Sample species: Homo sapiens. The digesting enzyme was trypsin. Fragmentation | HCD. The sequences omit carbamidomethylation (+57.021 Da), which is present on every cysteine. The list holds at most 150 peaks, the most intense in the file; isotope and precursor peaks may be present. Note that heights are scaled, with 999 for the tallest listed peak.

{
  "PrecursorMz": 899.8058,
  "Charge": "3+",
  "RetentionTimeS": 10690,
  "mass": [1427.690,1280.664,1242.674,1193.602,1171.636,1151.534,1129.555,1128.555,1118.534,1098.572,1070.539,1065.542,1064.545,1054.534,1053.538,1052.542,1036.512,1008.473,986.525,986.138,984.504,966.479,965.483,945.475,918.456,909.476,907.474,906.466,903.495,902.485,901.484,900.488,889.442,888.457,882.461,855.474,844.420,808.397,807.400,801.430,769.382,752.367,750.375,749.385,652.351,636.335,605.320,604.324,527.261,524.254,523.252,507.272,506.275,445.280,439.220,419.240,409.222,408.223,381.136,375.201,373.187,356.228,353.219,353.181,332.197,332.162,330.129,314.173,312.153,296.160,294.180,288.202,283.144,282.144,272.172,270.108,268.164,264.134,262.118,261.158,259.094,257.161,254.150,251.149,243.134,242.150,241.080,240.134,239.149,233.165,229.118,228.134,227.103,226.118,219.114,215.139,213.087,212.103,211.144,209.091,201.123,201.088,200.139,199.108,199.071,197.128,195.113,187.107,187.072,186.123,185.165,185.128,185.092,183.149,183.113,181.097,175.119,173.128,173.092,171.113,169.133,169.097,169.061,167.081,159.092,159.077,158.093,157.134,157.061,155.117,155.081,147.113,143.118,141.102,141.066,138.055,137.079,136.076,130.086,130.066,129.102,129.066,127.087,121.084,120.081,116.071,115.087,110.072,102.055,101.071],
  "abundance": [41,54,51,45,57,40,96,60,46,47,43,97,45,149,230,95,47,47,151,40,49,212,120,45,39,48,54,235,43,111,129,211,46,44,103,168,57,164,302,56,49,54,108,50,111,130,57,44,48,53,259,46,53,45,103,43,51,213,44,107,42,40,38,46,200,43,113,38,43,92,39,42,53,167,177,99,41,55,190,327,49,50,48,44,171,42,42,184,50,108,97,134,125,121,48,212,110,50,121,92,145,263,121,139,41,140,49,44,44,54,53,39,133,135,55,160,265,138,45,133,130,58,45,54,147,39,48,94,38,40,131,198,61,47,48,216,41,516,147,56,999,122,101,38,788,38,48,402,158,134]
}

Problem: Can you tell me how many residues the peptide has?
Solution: Peptide length = 24 residues.

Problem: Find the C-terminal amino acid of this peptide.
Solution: Lysine, symbol K.

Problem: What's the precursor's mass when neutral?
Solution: The calculation (m/z − 1.00728) × 3 returns 2696.396 Da.

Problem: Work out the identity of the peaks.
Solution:
- 101.071: imm(Q)
- 102.055: imm(E)
- 120.081: b_2-H2O++
- 129.102: y_1-H2O
- 130.086: y_1-NH3
- 147.113: y_1
- 239.149: b_2-H2O
- 240.134: b_2-NH3
- 257.161: b_2
- 261.158: y_2
- 356.228: int QKV
- 375.201: int FNL
- 408.223: y_3
- 523.252: y_4
- 524.254: y_4 isotope
- 636.335: y_5
- 750.375: y_6
- 807.400: y_7
- 808.397: y_7 isotope
- 882.461: b_8-H2O
- 889.442: y_8-NH3
- 906.466: y_8
- 907.474: y_8 isotope
- 1036.512: y_9-NH3
- 1053.538: y_9
- 1054.534: y_9 isotope
- 1098.572: b_10
- 1280.664: y_11

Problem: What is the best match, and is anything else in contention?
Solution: KQKVEGTEPTTAFNLFVGNLN(deam)FNK
Probability correct: 98%
Other possibilities: nothing close

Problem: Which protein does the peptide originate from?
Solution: Nucleolin (NCL, P19338), residues 295 to 318.

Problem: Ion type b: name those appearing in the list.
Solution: b2 and b10.

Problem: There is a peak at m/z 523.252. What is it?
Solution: m/z 523.252, ion y_4, the last 4 residues (NFNK), charge 1+.

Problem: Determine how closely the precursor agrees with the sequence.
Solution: The calculated m/z is 899.8009, so the error is +5.4 ppm.